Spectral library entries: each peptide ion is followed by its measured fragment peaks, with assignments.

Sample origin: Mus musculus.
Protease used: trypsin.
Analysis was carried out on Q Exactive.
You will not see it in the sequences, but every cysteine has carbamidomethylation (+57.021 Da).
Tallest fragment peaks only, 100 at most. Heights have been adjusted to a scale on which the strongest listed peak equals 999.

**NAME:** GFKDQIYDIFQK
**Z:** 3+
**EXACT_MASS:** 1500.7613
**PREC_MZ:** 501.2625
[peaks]
813.414 (118) (y_6)
689.363 (101) (b_6)
672.341 (29) (b_6-NH3)
661.375 (23)
660.387 (34)
650.349 (183) (y_5)
576.279 (204) (b_5)
563.330 (66)
559.256 (30) (b_5-NH3)
558.265 (32) (b_5-H2O)
535.323 (111) (y_4)
465.248 (32)
448.219 (67) (b_4)
430.208 (34) (b_4-H2O)
422.241 (199) (y_3)
392.181 (84) (int. IYD)
387.202 (25)
382.418 (21)
382.197 (20)
355.164 (21)
331.188 (109)
322.675 (24)
298.213 (58)
279.098 (77) (int. YD)
276.134 (152) (int. FQ)
275.171 (95) (y_2)
261.157 (30)
258.145 (200) (y_2-NH3)
257.162 (123) (y_2-H2O)
251.102 (23) (int. YD-CO)
244.093 (78) (int. DQ)
239.150 (27)
233.166 (37)
229.118 (131) (int. DI)
226.118 (28)
213.162 (21)
205.099 (24) (b_2)
201.124 (188) (int. DI-CO)
185.165 (104)
185.129 (182)
177.103 (181) (a_2)
175.119 (35)
165.102 (100)
159.091 (26)
157.134 (58)
155.082 (80)
147.114 (118) (y_1)
147.045 (20)
136.076 (999) (imm(Y))
130.087 (76) (y_1-NH3)
129.103 (360) (y_1-H2O)
129.066 (27)
127.087 (75)
120.081 (645) (imm(F))
119.049 (28)
110.071 (30)
108.659 (19)
Estimated probability: 99%